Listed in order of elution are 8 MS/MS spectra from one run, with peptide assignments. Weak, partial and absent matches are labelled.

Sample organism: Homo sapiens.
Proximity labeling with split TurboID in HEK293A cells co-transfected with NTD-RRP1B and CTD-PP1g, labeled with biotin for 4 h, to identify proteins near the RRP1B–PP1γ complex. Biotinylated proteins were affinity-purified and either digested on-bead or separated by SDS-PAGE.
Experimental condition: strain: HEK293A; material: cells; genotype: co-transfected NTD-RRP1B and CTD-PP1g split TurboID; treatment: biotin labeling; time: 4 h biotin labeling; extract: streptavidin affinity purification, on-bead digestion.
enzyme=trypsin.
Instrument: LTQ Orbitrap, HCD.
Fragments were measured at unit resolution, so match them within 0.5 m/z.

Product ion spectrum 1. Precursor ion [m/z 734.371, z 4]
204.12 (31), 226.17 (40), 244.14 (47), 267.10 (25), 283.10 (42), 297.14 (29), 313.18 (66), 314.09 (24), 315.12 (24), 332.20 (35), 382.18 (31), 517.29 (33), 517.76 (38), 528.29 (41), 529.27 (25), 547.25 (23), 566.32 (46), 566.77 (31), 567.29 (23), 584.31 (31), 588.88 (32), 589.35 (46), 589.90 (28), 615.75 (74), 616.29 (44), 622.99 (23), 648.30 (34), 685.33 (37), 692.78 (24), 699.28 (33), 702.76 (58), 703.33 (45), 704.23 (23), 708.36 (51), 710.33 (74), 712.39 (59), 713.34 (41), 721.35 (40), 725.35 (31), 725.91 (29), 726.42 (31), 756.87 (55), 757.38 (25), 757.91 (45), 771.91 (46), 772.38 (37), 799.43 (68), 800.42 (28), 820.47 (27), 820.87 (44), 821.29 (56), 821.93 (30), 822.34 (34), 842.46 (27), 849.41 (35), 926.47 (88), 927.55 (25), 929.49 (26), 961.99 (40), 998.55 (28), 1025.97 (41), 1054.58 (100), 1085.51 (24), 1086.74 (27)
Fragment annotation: 204.12 -> y2+ +GK, 332.20 -> y3+ +Q, 528.29 -> y5+ +PV, 712.39 -> y7+ +PS, 799.43 -> y8+ +S, 927.55 -> y9+ +K, 998.55 -> y10+ +A, 842.46 -> y25+++, 244.14 -> b2+ +RS, 566.32 -> b10++, 692.78 -> b13++ +VPG, 756.87 -> b14++ +Q, 820.87 -> b15++ +Q, 622.99 -> b17+++ +PQ, 315.12 -> y3-NH3+, 226.17 -> b2-H2O+, 313.18 -> b3-H3PO4+, 771.91 -> b15-H3PO4++, 820.47 -> b16-H3PO4++, 517.76 -> y15+++ or b10-H3PO4++, 710.33 -> precursor-H3PO4++++, 800.42 -> y8+ iso1
Sequences that fit:
1. RSS(+79.97)PSARPPDVPGQQPQAAKSPSPVQGK (prob. 70%)
2. RS(+79.97)SPSARPPDVPGQQPQAAKSPSPVQGK (prob. 20%)
3. RSSPS(+79.97)ARPPDVPGQQPQAAKSPSPVQGK (prob. 5%)

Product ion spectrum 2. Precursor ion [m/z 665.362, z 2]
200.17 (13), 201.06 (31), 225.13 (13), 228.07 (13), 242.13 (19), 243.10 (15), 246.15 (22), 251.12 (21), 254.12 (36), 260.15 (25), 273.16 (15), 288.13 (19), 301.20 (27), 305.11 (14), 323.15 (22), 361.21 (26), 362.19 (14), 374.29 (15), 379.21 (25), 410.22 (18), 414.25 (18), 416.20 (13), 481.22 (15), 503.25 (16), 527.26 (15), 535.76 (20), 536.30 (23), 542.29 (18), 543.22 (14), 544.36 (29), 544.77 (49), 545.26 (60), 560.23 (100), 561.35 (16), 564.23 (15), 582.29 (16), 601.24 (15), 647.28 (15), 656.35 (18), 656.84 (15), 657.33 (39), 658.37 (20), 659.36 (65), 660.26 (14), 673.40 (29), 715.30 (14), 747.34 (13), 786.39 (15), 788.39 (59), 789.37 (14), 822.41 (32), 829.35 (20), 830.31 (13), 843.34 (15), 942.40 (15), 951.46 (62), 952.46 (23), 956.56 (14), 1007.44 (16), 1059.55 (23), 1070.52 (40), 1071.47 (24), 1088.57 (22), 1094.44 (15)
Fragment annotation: 260.15 -> y2+ +IK, 374.29 -> y3+ +N, 544.36 -> y5+ +GL, 673.40 -> y6+ +E, 788.39 -> y7+ +N(+0.98), 951.46 -> y8+ +Y, 1088.57 -> y9+ +H, 545.26 -> y9++, 242.13 -> b2+ +KL, 379.21 -> b3+ +H, 542.29 -> b4+ +Y, 657.33 -> b5+ +N(+0.98), 786.39 -> b6+ +E, 843.34 -> b7+ +G, 956.56 -> b8+ +L, 1070.52 -> b9+ +N, 225.13 -> b2-NH3+, 361.21 -> b3-H2O+, 658.37 -> b5+ iso1, 789.37 -> y7+ iso1, 952.46 -> y8+ iso1
Sequences that fit:
1. KLHYN(+0.98)EGLNIK (prob. 99%)

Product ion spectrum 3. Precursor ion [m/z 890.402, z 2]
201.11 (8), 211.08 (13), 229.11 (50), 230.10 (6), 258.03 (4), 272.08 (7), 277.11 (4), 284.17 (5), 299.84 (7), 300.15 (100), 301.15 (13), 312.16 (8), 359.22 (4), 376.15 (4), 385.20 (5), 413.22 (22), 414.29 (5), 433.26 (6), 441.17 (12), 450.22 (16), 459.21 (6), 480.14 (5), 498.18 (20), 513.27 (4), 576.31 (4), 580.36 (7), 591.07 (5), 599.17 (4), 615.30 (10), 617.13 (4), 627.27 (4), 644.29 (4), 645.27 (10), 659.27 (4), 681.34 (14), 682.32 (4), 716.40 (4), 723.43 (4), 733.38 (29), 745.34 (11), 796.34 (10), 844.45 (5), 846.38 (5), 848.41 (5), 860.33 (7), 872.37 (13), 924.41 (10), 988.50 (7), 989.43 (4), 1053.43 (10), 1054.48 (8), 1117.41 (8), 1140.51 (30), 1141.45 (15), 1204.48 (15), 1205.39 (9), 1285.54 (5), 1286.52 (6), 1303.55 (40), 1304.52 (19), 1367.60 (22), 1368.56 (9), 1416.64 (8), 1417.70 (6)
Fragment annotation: 312.16 -> y2+ +HR, 459.21 -> y3+ +M(+15.99), 644.29 -> y5+ +GQ, 745.34 -> y6+ +T, 860.33 -> y7+ +D, 988.50 -> y8+ +Q, 1117.41 -> y9+ +E, 1204.48 -> y10+ +S, 1367.60 -> y11+ +Y, 229.11 -> b2+ +(+27.99)-TV, 300.15 -> b3+ +A, 413.22 -> b4+ +I, 576.31 -> b5+ +Y, 441.17 -> y3-H2O+, 627.27 -> y5-NH3+, 211.08 -> b2-H2O+, 645.27 -> b6-H2O+, 1303.55 -> b12-H2O+, 201.11 -> a2+, 272.08 -> a3+, 385.20 -> a4+, 414.29 -> b4+ iso1, 989.43 -> y8+ iso1, 1205.39 -> y10+ iso1, 1368.56 -> y11+ iso1
Sequences that fit:
1. (+27.99)-TVAIYSEQDTGQM(+15.99)HR (prob. 80%)
2. T(+27.99)VAIYSEQDTGQM(+15.99)HR (prob. 5%)

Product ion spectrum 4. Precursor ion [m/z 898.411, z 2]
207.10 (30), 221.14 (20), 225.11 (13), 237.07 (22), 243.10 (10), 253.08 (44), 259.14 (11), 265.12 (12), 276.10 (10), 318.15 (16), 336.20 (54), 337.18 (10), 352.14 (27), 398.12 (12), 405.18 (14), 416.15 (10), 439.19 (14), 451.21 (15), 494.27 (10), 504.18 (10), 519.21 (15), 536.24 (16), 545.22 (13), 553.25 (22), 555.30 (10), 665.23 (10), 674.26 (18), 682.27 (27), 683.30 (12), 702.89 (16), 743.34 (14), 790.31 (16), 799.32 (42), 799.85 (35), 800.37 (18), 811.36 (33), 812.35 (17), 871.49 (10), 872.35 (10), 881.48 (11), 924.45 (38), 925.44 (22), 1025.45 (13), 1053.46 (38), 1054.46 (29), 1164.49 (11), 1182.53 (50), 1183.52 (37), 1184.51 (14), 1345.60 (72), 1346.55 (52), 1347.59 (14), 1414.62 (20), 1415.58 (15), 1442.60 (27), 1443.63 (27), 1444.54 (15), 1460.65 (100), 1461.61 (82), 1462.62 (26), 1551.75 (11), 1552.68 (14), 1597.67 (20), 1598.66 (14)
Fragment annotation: 276.10 -> y2+ +TR, 439.19 -> y3+ +Y, 553.25 -> y4+ +N, 682.27 -> y5+ +E, 811.36 -> y6+ +E, 924.45 -> y7+ +L, 1053.46 -> y8+ +E, 1182.53 -> y9+ +E, 1345.60 -> y10+ +Y, 1460.65 -> y11+ +S(+27.99), 1597.67 -> y12+ +H, 799.32 -> y12++, 336.20 -> b3+ +VVH, 451.21 -> b4+ +S(+27.99), 743.34 -> b6+ +YE, 872.35 -> b7+ +E, 259.14 -> y2-NH3+, 536.24 -> y4-NH3+, 1164.49 -> y9-H2O+, 1442.60 -> y11-H2O+, 1443.63 -> y11-NH3+, 318.15 -> b3-H2O+, 683.30 -> y5+ iso1, 812.35 -> y6+ iso1, 925.44 -> y7+ iso1, 1054.46 -> y8+ iso1, 1183.52 -> y9+ iso1, 1346.55 -> y10+ iso1, 1444.54 -> y11-NH3+ iso1, 1461.61 -> y11+ iso1, 1598.66 -> y12+ iso1
Sequences that fit:
1. VVHS(+27.99)YEELEENYTR (prob. 90%)

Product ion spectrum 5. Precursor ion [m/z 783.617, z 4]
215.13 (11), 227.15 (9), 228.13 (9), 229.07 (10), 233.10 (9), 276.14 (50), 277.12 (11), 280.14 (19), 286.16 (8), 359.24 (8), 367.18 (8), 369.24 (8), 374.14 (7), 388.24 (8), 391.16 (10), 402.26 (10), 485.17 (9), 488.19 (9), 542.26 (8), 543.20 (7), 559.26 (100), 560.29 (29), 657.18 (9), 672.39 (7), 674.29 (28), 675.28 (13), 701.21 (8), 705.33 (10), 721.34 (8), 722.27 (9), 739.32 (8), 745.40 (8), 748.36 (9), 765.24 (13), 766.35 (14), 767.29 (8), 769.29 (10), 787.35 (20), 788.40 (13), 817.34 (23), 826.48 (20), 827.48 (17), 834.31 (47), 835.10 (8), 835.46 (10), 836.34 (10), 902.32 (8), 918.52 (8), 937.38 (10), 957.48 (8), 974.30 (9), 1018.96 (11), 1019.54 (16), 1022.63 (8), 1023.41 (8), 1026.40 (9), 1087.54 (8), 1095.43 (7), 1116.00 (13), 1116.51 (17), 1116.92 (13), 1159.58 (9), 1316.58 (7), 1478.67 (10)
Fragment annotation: 391.16 -> y3+ +DTR, 559.26 -> y5+ +PA, 280.14 -> y5++, 674.29 -> y6+ +D, 787.35 -> y7+ +I, 957.48 -> y9+ +GI, 937.38 -> y17++, 1018.96 -> y18++ +Y, 766.35 -> y20+++ +PY, 834.31 -> b7+, 1087.54 -> b18++, 1116.00 -> b19++ +G, 1478.67 -> b26++, 374.14 -> y3-NH3+, 542.26 -> y5-NH3+, 769.29 -> y7-H2O+, 388.24 -> b3-NH3+, 817.34 -> b7-NH3+, 1316.58 -> a11+, 276.14 -> y2+ or b2+, 560.29 -> y5+ iso1, 675.28 -> y6+ iso1, 788.40 -> y7+ iso1
Sequences that fit:
1. KFEEEGNPYYSSARVWDDGIIDPADTR as its M+1 isotope (prob. 99%)

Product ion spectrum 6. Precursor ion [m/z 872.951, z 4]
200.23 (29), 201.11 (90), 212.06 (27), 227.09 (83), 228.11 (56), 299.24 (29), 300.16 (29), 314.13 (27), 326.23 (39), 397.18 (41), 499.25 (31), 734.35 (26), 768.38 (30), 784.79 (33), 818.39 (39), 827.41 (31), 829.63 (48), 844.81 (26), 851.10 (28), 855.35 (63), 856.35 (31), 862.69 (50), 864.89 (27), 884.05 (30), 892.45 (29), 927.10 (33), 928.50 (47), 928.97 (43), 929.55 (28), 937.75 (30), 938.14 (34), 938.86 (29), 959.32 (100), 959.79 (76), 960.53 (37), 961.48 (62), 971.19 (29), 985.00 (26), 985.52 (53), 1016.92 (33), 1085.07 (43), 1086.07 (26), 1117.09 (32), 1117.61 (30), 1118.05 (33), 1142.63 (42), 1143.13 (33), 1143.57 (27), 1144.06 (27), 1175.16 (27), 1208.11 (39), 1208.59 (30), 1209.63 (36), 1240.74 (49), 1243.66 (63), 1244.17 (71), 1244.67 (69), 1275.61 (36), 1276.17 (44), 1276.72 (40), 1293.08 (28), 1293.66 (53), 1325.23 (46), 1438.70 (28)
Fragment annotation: 768.38 -> y13++, 892.45 -> y15++ +M(+15.99)T, 1016.92 -> y17++ +IH, 1117.09 -> y19++ +SI, 827.41 -> y21+++ +MD, 1275.61 -> y22++ +A, 851.10 -> y22+++, 1325.23 -> y23++ +V, 884.05 -> y23+++, 959.32 -> y25+++ +PE, 201.11 -> b2+ +SL, 300.16 -> b3+ +V, 499.25 -> b5+ +QA, 784.79 -> b15++, 927.10 -> b17++ or y24+++, 1438.70 -> b14-NH3+ or y25++
Sequences that fit:
1. SLVQANPEVAMDSIIHM(+15.99)TQHISPTQRAEVIR as its M+1 isotope (prob. 85%)

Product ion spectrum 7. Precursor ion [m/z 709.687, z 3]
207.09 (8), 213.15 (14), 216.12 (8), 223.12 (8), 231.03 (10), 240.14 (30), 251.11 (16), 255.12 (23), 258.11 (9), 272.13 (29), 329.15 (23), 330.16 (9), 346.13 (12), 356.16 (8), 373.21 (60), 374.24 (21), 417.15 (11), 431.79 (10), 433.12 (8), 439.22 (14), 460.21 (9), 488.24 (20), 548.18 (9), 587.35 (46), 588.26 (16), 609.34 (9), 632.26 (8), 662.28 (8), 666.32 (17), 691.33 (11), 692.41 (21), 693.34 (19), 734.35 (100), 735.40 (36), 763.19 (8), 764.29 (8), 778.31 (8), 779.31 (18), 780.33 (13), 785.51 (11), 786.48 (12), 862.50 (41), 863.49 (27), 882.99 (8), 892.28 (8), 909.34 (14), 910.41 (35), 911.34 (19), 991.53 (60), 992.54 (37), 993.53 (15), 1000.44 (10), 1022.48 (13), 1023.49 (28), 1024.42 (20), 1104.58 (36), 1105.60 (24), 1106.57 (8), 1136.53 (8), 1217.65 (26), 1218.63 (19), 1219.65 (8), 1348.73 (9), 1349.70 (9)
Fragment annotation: 272.13 -> y2+ +PR, 373.21 -> y3+ +T, 488.24 -> y4+ +D, 587.35 -> y5+ +V, 734.35 -> y6+ +F, 862.50 -> y7+ +K, 431.79 -> y7++, 991.53 -> y8+ +E, 1104.58 -> y9+ +I, 1217.65 -> y10+ +L, 609.34 -> y10++, 1348.73 -> y11+ +M, 882.99 -> y15++, 1000.44 -> y17++ +SF, 216.12 -> b2+ +KS, 779.31 -> b7+, 910.41 -> b8+ +M, 1023.49 -> b9+ +L, 1136.53 -> b10+ +I, 255.12 -> y2-NH3+, 356.16 -> y3-NH3+, 346.13 -> b3-NH3+, 460.21 -> b4-H2O+, 691.33 -> b6-NH3+, 892.28 -> b8-H2O+, 374.24 -> y3+ iso1, 588.26 -> y5+ iso1, 735.40 -> y6+ iso1, 863.49 -> y7+ iso1, 911.34 -> b8+ iso1, 992.54 -> y8+ iso1, 1024.42 -> b9+ iso1, 1105.60 -> y9+ iso1, 1218.63 -> y10+ iso1, 1349.70 -> y11+ iso1
Sequences that fit:
1. KSFN(+0.98)DDAMLIEKFVDTPR (prob. 85%)

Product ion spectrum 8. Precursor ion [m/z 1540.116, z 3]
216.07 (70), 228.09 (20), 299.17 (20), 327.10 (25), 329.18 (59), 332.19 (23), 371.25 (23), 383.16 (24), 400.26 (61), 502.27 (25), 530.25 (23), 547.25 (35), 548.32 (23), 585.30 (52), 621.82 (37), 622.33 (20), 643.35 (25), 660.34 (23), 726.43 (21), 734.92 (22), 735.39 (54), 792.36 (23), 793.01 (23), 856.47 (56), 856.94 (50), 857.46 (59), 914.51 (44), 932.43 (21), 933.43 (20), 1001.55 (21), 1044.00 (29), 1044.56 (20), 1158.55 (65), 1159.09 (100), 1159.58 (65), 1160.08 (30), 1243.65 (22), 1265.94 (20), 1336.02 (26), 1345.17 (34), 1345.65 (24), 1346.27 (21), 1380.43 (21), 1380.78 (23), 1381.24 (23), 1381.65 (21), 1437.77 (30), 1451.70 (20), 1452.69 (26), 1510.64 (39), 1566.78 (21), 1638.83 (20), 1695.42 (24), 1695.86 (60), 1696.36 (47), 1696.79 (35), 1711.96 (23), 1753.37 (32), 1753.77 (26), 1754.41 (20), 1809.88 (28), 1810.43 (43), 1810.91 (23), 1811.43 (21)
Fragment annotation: 585.30 -> y5+, 371.25 -> y6++ +R, 1243.65 -> y10+, 622.33 -> y10++, 735.39 -> y12++ +PE, 792.36 -> y13++ +N, 856.94 -> y14++ +E, 914.51 -> y15++ +D, 1159.09 -> y19++, 1345.17 -> y23++, 1380.78 -> y24++ +A, 1510.64 -> y26++ +FL, 1638.83 -> y28++ +QQ, 1695.86 -> y29++ +N, 216.07 -> b2+ +TN, 329.18 -> b3+ +I, 400.26 -> b4+ +A, 547.25 -> b5+ +F, 660.34 -> b6+ +L, 1001.55 -> b9+ +QNV, 1451.70 -> y12-H2O+, 383.16 -> b4-NH3+, 530.25 -> b5-NH3+, 643.35 -> b6-NH3+, 1265.94 -> y21++ or b23++, 1452.69 -> b13-H2O+ or y12-NH3+
Sequences that fit:
1. TNIAFLQNVLNNQQFLAGTVDTQFIDENPELFQ(+0.98)LRPAQNR (prob. 50%)
2. TNIAFLQNVLNNQQFLAGTVDTQFIDEN(+0.98)PELFQLRPAQNR (prob. 40%)